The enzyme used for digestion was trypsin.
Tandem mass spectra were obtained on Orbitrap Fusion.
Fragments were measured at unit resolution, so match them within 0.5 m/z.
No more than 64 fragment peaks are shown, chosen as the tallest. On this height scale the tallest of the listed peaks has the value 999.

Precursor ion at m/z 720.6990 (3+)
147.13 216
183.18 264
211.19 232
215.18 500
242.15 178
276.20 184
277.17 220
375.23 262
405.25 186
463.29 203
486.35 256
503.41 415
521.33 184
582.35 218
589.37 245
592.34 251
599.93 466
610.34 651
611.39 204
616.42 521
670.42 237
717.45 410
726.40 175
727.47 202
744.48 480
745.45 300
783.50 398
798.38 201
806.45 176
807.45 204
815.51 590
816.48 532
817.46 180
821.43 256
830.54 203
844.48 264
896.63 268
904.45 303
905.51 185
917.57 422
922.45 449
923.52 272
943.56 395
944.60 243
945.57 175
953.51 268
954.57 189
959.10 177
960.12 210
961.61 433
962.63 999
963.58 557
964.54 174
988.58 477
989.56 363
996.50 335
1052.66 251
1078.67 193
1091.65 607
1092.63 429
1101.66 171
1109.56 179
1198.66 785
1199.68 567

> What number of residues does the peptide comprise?
18 residues.

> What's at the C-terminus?
K (lysine).

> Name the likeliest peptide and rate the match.
FPHDIPNTFEFAQIQVEK (99%)

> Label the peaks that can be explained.
147.13 = y1, 276.20 = y2, 375.23 = y3, 503.41 = y4, 616.42 = y5, 744.48 = y6, 815.51 = y7, 962.63 = y8, 1091.65 = y9, 670.42 = y11 2+, 610.34 = b5, 821.43 = b7, 922.45 = b8, 1198.66 = b10, 599.93 = b10 2+, 486.35 = y4-NH3, 726.40 = y6-H2O, 592.34 = b5-H2O, 904.45 = b8-H2O, 582.35 = a5, 727.47 = y12 2+ or y6-NH3, 611.39 = b5 isotope, 745.45 = y6 isotope, 923.52 = b8 isotope, 963.58 = y8 isotope, 1092.63 = y9 isotope, 1199.68 = b10 isotope

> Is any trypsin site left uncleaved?
None present.

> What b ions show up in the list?
b5, b7, b8 and b10.